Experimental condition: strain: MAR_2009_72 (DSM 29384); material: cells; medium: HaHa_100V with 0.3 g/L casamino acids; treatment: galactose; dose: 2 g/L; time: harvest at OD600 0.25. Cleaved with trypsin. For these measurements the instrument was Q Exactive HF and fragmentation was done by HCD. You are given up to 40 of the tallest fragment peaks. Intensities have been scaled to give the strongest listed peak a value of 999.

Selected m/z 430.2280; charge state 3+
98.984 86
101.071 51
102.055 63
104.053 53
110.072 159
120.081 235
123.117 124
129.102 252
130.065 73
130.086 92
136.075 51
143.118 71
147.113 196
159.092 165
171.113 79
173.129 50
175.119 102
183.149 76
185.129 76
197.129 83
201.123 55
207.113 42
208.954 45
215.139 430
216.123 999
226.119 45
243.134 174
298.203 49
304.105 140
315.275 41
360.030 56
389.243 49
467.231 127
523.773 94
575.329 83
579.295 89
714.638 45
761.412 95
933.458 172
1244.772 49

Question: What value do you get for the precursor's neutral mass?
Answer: 1287.662 Da = 3 × (m/z − 1.00728).

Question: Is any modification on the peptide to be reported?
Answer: None.

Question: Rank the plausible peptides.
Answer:
* LEIGDWWNKK, confident

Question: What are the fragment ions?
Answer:
mz,ion
215.139,a2+
129.102,y1-H2O+
147.113,y1+
243.134,b2+
933.458,y7+
159.092,W immonium
467.231,y7++
761.412,y5+
523.773,y8++
130.086,y1-NH3+
579.295,y9-H2O++
575.329,y4+
102.055,E immonium

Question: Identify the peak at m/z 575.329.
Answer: The peak at m/z 575.329 belongs to y4+, i.e. the last 4 residues (WNKK), charge 1+.

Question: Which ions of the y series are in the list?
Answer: y1, y4, y5, y7 and y8.